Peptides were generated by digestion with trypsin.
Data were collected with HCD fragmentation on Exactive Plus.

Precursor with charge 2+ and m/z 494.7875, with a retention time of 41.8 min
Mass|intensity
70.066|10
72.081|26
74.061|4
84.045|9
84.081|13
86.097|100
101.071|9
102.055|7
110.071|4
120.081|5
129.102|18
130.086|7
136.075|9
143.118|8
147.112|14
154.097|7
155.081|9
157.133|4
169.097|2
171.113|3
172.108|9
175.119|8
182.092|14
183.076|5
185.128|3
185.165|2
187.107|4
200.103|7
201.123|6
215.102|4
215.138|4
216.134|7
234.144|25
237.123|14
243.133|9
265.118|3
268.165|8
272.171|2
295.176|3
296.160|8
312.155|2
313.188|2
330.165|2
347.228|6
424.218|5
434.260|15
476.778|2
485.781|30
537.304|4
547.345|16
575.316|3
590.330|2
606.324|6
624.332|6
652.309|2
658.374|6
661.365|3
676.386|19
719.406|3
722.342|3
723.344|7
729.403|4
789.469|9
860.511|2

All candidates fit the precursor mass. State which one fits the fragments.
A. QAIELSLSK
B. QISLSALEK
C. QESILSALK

Candidate A, QAIELSLSK. Ion matches (b and y): 10 for A, 2 for B and 2 for C.

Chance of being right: 99%
Ion assignments: {"147.112": "y1", "234.144": "y2", "347.228": "y3", "434.260": "y4", "547.345": "y5", "676.386": "y6", "789.469": "y7", "860.511": "y8", "200.103": "b2", "313.188": "b3", "129.102": "y1-H2O", "130.086": "y1-NH3", "216.134": "y2-H2O", "658.374": "y6-H2O", "182.092": "b2-H2O", "183.076": "b2-NH3", "295.176": "b3-H2O", "296.160": "b3-NH3", "424.218": "b4-H2O", "537.304": "b5-H2O", "624.332": "b6-H2O", "101.071": "a1", "172.108": "a2", "485.781": "parent-H2O^2", "157.133": "AI-CO internal", "185.128": "AI internal", "201.123": "LS internal", "215.138": "IE-CO internal", "243.133": "IE internal", "312.155": "ELS-H2O internal", "330.165": "ELS internal", "84.045": "imm. E-H2O", "84.081": "imm. K-NH3", "86.097": "imm. L/I", "102.055": "imm. E"}